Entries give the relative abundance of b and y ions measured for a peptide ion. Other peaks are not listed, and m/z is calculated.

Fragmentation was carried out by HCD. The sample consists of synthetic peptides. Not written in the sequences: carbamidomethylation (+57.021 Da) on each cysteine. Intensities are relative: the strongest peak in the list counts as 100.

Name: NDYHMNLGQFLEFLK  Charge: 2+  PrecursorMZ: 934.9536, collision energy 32
147.113(64) y1
230.077(51) b2
260.197(63) y2
393.140(29) b3
407.265(74) y3
473.198(5) b8(2+)
530.199(100) b4
536.308(46) y4
537.227(22) b9(2+)
610.761(33) b10(2+)
649.392(29) y5
661.240(46) b5
667.303(7) b11(2+)
731.825(12) b12(2+)
738.887(66) y12(2+)
775.283(42) b6
796.460(24) y6
820.419(31) y13(2+)
877.932(6) y14(2+)
888.367(37) b7
924.519(10) y7
945.388(16) b8
981.540(68) y8
1073.447(48) b9
1094.625(27) y9
1208.667(73) y10
1220.515(35) b10
1333.599(13) b11
1339.708(81) y11
1462.642(28) b12
1476.767(26) y12
1609.710(13) b13

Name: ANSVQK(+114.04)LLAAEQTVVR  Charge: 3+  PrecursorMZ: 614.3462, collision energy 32
175.119(17) y1
186.087(23) b2
273.119(14) b3
274.187(14) y2
301.685(3) y5(2+)
371.696(2) b6(2+)
372.188(8) b4
373.256(15) y3
474.303(30) y4
500.246(5) b5
602.362(49) y5
731.405(55) y6
742.384(8) b6
784.426(6) b14(2+)
802.442(75) y7
855.468(26) b7
873.479(100) y8
968.552(8) b8
986.563(42) y9
1039.589(3) b9
1099.647(18) y10
1341.785(3) y11

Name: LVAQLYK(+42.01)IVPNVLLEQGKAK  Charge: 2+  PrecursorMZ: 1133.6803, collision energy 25
213.160(2) b2
284.197(1) b3
403.266(2) y4
412.255(10) b4
525.340(11) b5
531.325(5) y5
660.367(8) y6
688.403(11) b6
773.452(5) y7
858.508(28) b7
886.536(4) y8
928.056(7) y16(2+)
971.592(30) b8
992.086(10) y17(2+)
1027.604(18) y18(2+)
1070.661(32) b9
1196.700(100) y11
1295.768(51) y12
1408.852(29) y13
1578.958(18) y14
1742.021(12) y15

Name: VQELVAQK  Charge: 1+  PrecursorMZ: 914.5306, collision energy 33
147.113(9) y1
228.134(49) b2
275.171(12) y2
346.208(48) y3
357.177(100) b3
445.277(38) y4
470.261(63) b4
558.361(13) y5
569.329(13) b5
640.366(12) b6
687.404(16) y6
768.425(7) b7

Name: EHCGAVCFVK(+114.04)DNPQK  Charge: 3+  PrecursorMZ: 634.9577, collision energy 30
147.113(32) y1
267.109(38) b2
275.171(7) y2
372.224(53) y3
407.652(14) b7(2+)
422.220(8) y6(2+)
427.139(10) b3
471.754(19) y7(2+)
486.267(27) y4
545.288(11) y8(2+)
555.198(33) b5
601.294(53) y5
654.266(56) b6
814.297(39) b7
818.882(17) y13(2+)
843.432(100) y6
942.500(57) y7
961.365(34) b8
1060.434(12) b9
1089.569(26) y8
1249.599(11) y9

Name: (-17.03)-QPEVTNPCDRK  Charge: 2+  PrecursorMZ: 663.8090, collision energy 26
147.113(4) y1
209.092(10) b2
303.214(38) y2
338.135(41) b3
437.203(35) b4
445.711(15) y7(2+)
495.245(22) y8(2+)
538.251(37) b5
559.767(19) y9(2+)
578.271(4) y4
652.294(8) b6
675.324(100) y5
789.367(41) y6
890.415(61) y7
989.483(5) y8
1118.526(5) y9

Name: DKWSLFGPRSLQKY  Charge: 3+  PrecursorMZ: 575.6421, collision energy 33
182.081(56) y1
244.129(100) b2
310.176(79) y2
430.208(49) b3
438.235(4) y3
446.256(2) y7(2+)
474.767(12) y8(2+)
517.241(11) b4
544.288(2) b9(2+)
548.301(23) y9(2+)
587.804(4) b10(2+)
604.843(19) y10(2+)
638.351(2) y5
644.346(9) b11(2+)
648.359(70) y11(2+)
708.375(12) b12(2+)
741.399(86) y12(2+)
772.423(5) b13(2+)
777.393(4) b6
891.505(7) y7
948.526(16) y8
1095.595(11) y9

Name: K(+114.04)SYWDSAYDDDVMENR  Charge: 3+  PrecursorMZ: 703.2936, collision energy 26
175.119(5) y1
275.126(2) y4(2+)
289.162(16) y2
324.660(1) y5(2+)
330.177(5) b2
340.164(2) b4(2+)
397.677(1) b5(2+)
418.204(31) y3
441.193(6) b6(2+)
476.712(4) b7(2+)
493.241(11) b3
549.245(100) y4
558.243(3) b8(2+)
578.732(14) y9(2+)
615.757(4) b9(2+)
648.313(33) y5
673.270(3) b10(2+)
679.320(11) b4
730.784(13) b11(2+)
763.340(29) y6
794.347(17) b5
878.367(44) y7
881.379(19) b6
952.416(77) b7
993.394(78) y8
1115.479(10) b8
1156.458(30) y9
1227.495(3) y10
1230.506(4) b9
1460.560(9) b11
1559.629(2) b12

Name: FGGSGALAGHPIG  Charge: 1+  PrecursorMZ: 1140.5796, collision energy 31
286.176(24) y3
423.235(12) y4
477.209(5) b6
480.257(14) y5
551.294(12) y6
590.293(5) b7
661.330(5) b8
664.378(6) y7
718.352(8) b9
855.411(100) b10
936.490(4) y11
952.464(10) b11
1065.548(12) b12